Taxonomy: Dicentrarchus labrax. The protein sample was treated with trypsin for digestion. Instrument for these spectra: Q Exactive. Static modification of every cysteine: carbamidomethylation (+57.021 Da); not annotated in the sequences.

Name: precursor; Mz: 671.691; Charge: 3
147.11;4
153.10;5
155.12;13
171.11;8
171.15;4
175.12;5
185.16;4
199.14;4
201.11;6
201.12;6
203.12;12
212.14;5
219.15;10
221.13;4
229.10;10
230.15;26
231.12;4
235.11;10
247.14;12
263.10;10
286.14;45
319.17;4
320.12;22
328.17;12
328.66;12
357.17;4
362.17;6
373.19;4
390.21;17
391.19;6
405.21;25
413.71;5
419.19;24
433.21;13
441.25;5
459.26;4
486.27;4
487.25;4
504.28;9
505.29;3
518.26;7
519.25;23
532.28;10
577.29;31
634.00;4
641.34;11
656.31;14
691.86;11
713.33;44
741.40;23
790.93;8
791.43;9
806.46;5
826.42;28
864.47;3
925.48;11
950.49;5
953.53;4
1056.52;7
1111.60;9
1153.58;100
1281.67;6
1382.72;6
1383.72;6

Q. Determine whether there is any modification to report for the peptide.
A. No, none.

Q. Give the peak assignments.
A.
* 175.12 = y_1 +R
* 319.17 = y_3 +SG
* 390.21 = y_4 +A
* 519.25 = y_5 +E
* 656.31 = y_6 +H
* 328.66 = y_6++
* 713.33 = y_7 +G
* 357.17 = y_7++
* 826.42 = y_8 +L
* 413.71 = y_8++
* 925.48 = y_9 +V
* 1056.52 = y_10 +M
* 1153.58 = y_11 +P
* 577.29 = y_11++
* 1281.67 = y_12 +K
* 641.34 = y_12++
* 1382.72 = y_13 +T
* 691.86 = y_13++
* 741.40 = y_14++ +V
* 790.93 = y_15++ +V
* 864.47 = y_16++ +F
* 950.49 = y_18++ +GD
* 634.00 = y_18+++
* 171.11 = b_2 +IG
* 286.14 = b_3 +D
* 433.21 = b_4 +F
* 532.28 = b_5 +V
* 373.19 = y_4-NH3
* 153.10 = b_2-H2O
* 405.21 = a_4
* 504.28 = a_5
* 171.15 = internal VV-CO
* 199.14 = internal VV
* 201.11 = internal PM-CO
* 201.12 = internal VT
* 203.12 = internal MV-CO
* 212.14 = internal TK-H2O
* 219.15 = internal FV-CO
* 229.10 = internal PM
* 230.15 = internal TK
* 231.12 = internal MV
* 235.11 = internal DF-CO
* 247.14 = internal FV
* 263.10 = internal DF
* 320.12 = internal GDF
* 328.17 = internal PMV
* 362.17 = internal DFV
* 419.19 = internal GDFV
* 441.25 = internal PMVL
* 791.43 = y_15++ isotope
* 1383.72 = y_13 isotope

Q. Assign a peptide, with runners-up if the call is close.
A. IGDFVVTKPMVLGHEASGR [very high, 99%]